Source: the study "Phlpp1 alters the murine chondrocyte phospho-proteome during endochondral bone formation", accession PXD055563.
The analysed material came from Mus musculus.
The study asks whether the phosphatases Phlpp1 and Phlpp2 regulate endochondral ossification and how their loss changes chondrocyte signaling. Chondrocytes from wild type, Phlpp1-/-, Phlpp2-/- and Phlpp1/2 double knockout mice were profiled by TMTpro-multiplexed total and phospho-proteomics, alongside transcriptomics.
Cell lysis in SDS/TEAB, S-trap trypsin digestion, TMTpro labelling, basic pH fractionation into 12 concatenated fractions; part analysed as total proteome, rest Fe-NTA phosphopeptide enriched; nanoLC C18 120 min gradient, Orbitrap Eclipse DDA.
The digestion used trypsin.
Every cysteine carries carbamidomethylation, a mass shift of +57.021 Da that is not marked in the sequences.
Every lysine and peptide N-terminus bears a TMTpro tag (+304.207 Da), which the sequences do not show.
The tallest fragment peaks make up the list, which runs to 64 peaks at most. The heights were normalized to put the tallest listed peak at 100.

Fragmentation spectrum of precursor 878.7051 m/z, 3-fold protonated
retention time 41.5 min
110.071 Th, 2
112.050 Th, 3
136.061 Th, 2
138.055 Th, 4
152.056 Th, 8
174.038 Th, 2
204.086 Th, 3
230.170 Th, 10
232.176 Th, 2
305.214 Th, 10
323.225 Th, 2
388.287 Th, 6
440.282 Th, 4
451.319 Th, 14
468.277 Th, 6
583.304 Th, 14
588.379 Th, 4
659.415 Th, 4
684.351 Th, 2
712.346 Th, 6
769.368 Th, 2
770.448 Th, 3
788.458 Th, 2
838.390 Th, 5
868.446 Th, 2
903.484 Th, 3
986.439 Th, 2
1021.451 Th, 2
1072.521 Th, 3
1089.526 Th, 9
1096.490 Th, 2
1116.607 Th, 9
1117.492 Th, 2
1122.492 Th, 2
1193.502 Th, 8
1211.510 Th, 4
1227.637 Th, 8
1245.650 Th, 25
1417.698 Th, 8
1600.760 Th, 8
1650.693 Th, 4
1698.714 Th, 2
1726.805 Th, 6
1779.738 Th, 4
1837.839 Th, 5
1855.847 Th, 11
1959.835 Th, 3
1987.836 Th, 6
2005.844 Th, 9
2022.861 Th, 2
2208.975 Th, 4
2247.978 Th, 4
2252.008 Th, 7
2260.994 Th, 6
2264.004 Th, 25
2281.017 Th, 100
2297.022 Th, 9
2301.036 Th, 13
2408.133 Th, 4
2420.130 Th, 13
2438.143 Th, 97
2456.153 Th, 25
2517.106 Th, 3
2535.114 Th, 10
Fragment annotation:
- 110.071: imm(H)
- 305.214: whole tag
- 440.282: a1+
- 451.319: y1+
- 468.277: b1+
- 583.304: b2+
- 588.379: y2+
- 659.415: y3+
- 684.351: a3+
- 712.346: b3+
- 769.368: b4+
- 770.448: y4-H2O+
- 788.458: y4+
- 838.390: b5-H3PO4+
- 903.484: y5+
- 1116.607: y7+
- 1227.637: y8-H2O+
- 1245.650: y8+
- 1417.698: y10+
- 1600.760: y13-H3PO4+
Sequence: YDEGS[+79.9663]GGS[+79.9663]GDEGRDEAHK (confidence 99%)
Formula: C89[13C]14H160N26[15N]4O46P2
Calculated monoisotopic mass: 2633.0929 Da
Mass error: +0.2 ppm
Intensity explained: 23%
Cleavages seen: 12 of 17
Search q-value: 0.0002
Protein match: ATP-dependent DNA helicase Q5 (Recql5, Q8VID5)
Residues: 485-502
Organism: Mus musculus
Stretches of unproven order: S5-S8, G9-D10, G12-R13